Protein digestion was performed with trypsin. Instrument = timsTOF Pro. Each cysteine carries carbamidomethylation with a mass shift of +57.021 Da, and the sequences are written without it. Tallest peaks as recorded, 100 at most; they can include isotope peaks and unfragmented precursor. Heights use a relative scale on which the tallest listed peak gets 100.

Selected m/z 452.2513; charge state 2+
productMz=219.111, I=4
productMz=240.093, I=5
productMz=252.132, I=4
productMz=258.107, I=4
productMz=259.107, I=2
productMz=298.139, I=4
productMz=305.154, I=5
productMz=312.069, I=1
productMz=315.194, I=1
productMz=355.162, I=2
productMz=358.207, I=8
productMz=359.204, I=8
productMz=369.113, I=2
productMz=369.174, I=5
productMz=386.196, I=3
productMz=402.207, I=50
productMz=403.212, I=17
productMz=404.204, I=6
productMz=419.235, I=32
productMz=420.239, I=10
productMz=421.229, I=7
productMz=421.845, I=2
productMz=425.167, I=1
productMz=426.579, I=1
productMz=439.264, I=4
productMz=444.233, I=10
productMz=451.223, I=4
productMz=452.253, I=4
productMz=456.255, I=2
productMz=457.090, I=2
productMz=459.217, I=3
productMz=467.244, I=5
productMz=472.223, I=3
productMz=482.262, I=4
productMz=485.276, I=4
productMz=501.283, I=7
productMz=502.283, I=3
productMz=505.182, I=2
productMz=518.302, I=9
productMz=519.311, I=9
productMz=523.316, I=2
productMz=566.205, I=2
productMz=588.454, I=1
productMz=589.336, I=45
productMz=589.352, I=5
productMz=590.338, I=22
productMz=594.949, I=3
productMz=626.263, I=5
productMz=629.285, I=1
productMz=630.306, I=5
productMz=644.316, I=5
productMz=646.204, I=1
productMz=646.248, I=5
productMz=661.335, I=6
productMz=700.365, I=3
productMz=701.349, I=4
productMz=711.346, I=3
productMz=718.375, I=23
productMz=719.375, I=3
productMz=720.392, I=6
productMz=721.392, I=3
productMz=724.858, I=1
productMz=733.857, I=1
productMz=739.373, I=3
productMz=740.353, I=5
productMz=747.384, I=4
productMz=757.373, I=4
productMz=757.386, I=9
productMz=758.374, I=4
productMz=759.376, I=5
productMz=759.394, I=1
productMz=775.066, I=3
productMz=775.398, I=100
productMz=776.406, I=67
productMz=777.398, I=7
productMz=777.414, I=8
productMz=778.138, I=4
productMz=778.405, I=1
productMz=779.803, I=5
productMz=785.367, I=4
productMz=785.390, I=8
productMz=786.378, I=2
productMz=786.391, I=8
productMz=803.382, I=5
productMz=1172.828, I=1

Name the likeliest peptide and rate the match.
1) KGEAVPFR, probability 99%

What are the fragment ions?
419.235  y3
518.302  y4
589.352  y5
718.375  y6
775.398  y7
386.196  b4
485.276  b5
305.154  y2-NH3
402.207  y3-NH3
501.283  y4-NH3
700.365  y6-H2O
701.349  y6-NH3
757.386  y7-H2O
758.374  y7-NH3
298.139  b3-NH3
369.174  b4-NH3
358.207  a4
452.253  precursor^2
240.093  GEA-H2O internal
258.107  GEA internal
403.212  y3-NH3+i
420.239  y3+i
502.283  y4-NH3+i
719.375  y6+i
776.406  y7+i
777.414  y7+2i

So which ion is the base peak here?
The peak at m/z 775.398 is assigned to y7, which represents the last 7 residues (GEAVPFR), charge 1+.

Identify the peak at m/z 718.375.
The signal at m/z 718.375 is annotated y6: the last 6 residues (EAVPFR), charge 1+.